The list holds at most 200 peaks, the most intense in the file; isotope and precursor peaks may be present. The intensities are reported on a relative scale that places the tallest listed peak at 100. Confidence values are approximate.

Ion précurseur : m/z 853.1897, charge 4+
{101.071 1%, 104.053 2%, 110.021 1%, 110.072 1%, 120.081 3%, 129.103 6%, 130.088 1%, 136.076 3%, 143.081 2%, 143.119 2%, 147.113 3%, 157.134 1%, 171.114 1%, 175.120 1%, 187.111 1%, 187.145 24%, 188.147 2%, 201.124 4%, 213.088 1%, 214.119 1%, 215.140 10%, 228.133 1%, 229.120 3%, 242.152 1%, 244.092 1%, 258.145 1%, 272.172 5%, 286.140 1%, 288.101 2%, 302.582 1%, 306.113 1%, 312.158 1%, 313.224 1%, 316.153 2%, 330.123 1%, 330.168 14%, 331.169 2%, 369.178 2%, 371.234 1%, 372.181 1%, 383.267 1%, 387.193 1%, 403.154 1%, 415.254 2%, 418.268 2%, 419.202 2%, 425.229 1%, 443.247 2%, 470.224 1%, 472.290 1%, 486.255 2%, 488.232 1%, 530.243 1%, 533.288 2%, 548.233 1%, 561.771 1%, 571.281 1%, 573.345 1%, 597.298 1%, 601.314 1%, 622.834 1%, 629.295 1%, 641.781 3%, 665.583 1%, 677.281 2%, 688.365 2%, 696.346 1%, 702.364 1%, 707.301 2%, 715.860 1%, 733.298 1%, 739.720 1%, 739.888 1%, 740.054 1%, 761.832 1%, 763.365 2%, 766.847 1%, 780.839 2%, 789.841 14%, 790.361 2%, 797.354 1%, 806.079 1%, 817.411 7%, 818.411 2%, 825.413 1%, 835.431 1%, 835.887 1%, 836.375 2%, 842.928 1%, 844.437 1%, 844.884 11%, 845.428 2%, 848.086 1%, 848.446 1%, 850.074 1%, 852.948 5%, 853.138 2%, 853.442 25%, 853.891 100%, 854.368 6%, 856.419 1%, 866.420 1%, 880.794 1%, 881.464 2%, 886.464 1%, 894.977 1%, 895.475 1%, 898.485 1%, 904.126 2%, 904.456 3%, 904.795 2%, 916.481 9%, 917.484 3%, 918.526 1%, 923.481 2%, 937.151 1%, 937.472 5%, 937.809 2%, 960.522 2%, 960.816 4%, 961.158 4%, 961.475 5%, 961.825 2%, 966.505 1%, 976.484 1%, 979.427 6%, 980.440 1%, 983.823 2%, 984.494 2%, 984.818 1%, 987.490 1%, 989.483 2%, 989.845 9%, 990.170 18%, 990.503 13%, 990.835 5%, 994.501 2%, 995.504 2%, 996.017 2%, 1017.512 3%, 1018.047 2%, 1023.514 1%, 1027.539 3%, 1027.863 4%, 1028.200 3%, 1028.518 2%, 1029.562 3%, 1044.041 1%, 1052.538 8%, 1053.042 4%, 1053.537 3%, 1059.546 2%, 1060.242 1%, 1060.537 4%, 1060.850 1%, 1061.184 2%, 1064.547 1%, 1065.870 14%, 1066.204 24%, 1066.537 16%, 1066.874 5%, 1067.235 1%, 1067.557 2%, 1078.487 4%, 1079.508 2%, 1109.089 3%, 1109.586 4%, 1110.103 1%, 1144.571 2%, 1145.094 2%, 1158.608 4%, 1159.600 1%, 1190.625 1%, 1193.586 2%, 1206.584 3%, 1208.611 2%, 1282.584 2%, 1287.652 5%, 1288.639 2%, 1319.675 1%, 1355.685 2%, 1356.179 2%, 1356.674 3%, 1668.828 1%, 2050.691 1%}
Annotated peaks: no assignments
Rank 1: unassigned

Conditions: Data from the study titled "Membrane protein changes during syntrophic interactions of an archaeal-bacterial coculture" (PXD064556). The study covers Nitratidesulfovibrio vulgaris str. Hildenborough and Methanococcus maripaludis S2. Recorded for this sample: material: whole cells; medium: CCMA medium, anaerobic, 37 °C; time: stationary phase. Peptides were generated by digestion with trypsin. MS2 spectra: HCD, acquired on Orbitrap Exploris 480.